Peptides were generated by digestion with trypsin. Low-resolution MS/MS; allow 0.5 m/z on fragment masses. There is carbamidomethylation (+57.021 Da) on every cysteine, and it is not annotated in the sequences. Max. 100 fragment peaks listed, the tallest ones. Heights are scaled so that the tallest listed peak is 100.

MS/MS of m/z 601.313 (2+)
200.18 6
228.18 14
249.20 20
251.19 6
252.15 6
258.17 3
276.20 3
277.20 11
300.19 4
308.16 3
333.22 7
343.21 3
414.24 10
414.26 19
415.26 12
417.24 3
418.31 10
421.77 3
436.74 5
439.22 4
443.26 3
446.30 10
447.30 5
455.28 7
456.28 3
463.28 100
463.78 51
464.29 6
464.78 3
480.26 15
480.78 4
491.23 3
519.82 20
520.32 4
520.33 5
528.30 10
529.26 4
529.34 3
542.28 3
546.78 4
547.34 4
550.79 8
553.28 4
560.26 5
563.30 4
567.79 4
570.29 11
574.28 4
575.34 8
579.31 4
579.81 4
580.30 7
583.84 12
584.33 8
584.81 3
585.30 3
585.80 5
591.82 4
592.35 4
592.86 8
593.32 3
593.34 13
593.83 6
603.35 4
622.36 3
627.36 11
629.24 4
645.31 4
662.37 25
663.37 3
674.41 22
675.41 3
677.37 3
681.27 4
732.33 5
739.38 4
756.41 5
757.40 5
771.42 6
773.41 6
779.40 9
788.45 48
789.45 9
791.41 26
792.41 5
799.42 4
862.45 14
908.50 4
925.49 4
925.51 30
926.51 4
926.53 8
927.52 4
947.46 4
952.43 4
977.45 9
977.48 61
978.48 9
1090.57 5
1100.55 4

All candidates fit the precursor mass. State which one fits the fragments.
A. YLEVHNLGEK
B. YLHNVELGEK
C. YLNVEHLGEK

Which one? B, YLHNVELGEK.

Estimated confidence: confident
Annotation: y2 276.20, y3 333.22, y4 446.30, y5 575.34, y6 674.41, y7 788.45, y8 925.51, y8^2+ 463.28, b2 277.20, b3 414.26, b4 528.30, b5 627.36, b6 756.41, b8 926.53, y2-H2O 258.17, y7-NH3 771.42, b6-NH3 739.38, a2 249.20, b4 isotope 529.26, y6 isotope 675.41, y7 isotope 789.45, b8 isotope 927.52